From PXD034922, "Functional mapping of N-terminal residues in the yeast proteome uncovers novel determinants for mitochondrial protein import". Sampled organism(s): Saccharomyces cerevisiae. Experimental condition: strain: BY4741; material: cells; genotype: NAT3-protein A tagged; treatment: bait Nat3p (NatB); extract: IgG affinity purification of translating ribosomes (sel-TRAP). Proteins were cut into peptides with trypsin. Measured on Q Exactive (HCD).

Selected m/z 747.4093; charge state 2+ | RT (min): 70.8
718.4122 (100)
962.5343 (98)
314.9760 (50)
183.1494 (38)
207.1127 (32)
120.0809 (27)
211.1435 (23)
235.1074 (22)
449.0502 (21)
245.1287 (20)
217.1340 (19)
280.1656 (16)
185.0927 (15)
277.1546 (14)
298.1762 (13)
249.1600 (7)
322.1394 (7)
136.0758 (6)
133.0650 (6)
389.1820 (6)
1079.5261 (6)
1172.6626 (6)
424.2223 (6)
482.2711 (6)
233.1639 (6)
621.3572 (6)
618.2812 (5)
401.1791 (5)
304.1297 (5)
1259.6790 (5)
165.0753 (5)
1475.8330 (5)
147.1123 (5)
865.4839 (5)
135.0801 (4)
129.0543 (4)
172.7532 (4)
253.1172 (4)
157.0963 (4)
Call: SFSPIPFPPLTYK
Reliability: almost certain
Modified residues: none; Molecular formula: C75H108N14O18; Precursor mass error: +5.0 ppm; Bond coverage: 7 of 12; Protein: Pre-mRNA-splicing factor 8 (PRP8, P33334); Protein positions: 894-906; Neutral mass: 1492.804 Da; Stretches of unproven order: S1-F2, P4-I5, P9-Y12
Annotated peaks:
718.4122 (100) "y(6)+"
962.5343 (98) "y(8)+"
314.9760 (50) "unassigned"
183.1494 (38) "internal-PI-CO"
207.1127 (32) "a(2)+"
120.0809 (27) "immonium F"
211.1435 (23) "internal-PI"
235.1074 (22) "b(2)+"
449.0502 (21) "unassigned"
245.1287 (20) "internal-PF"
217.1340 (19) "internal-PF-CO"
280.1656 (16) "internal-SPI-H2O"
185.0927 (15) "internal-SP"
277.1546 (14) "unassigned"
298.1762 (13) "internal-SPI"
249.1600 (7) "unassigned"
322.1394 (7) "b(3)+"
136.0758 (6) "immonium Y"
133.0650 (6) "unassigned"
389.1820 (6) "unassigned"
1079.5261 (6) "unassigned"
1172.6626 (6) "y(10)+"
424.2223 (6) "unassigned"
482.2711 (6) "unassigned"
233.1639 (6) "unassigned"
621.3572 (6) "y(5)+"
618.2812 (5) "unassigned"
401.1791 (5) "b(4)-H2O+"
304.1297 (5) "b(3)-H2O+"
1259.6790 (5) "unassigned"
165.0753 (5) "unassigned"
1475.8330 (5) "unassigned"
147.1123 (5) "y(1)+"
865.4839 (5) "y(7)+"
135.0801 (4) "unassigned"
129.0543 (4) "unassigned"
172.7532 (4) "unassigned"
253.1172 (4) "unassigned"
157.0963 (4) "internal-SP-CO"